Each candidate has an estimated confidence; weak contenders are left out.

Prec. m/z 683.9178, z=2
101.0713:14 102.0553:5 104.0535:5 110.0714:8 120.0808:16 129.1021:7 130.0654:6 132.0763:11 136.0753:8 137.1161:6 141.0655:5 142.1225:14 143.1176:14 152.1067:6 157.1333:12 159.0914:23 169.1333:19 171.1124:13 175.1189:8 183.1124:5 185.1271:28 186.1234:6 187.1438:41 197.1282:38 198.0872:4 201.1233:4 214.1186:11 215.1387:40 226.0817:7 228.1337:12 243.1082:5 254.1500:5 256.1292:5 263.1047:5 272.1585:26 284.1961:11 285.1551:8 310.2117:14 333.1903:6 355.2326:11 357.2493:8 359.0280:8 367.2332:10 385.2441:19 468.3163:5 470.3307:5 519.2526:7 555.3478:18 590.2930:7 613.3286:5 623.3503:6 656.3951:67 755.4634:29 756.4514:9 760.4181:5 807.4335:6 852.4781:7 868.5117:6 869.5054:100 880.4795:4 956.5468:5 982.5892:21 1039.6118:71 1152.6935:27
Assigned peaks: 185.1271 [y(1) +R[Label:13C(6)15N(4)]], 284.1961 [y(2) +V], 355.2326 [y(3) +A], 468.3163 [y(4) +I], 555.3478 [y(5) +S], 656.3951 [y(6) +T], 755.4634 [y(7) +V], 869.5054 [y(8) +N], 982.5892 [y(9) +I], 1039.6118 [y(10) +G], 1152.6935 [y(11) +L], 215.1387 [b(2) +LT], 385.2441 [b(4) +LG], 852.4781 [y(8)-NH3], 197.1282 [b(2)-H2O], 310.2117 [b(3)-H2O], 367.2332 [b(4)-H2O], 187.1438 [a(2)], 357.2493 [a(4)], 143.1176 [internal-LG-CO], 171.1124 [internal-LG], 183.1124 [internal-VT-H2O], 186.1234 [internal-NV-CO], 201.1233 [internal-VT], 214.1186 [internal-NV], 228.1337 [internal-IN], 254.1500 [internal-TLG-H2O], 272.1585 [internal-TLG], 285.1551 [internal-GIN]
Top candidate: LTLGINVTSIAVR[Label:13C(6)15N(4)]
Assignment confidence: confident, 99%
Modified residues: a heavy SILAC label on R13; Formula: C54[13C]6H109N13[15N]4O18; Calculated monoisotopic mass: 1365.8219 Da; Explained intensity: 71%; Source protein: E3 ubiquitin-protein ligase MSL2 (MSL2, Q9HCI7); Residues: 525-537; Measured neutral mass: 1365.821 Da; Order not shown by the fragments: L1-T2

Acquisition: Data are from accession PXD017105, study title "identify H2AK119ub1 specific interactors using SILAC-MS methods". Origin (species): Homo sapiens. Protein cleavage by trypsin. Spectra were acquired by HCD fragmentation; the instrument was Q Exactive.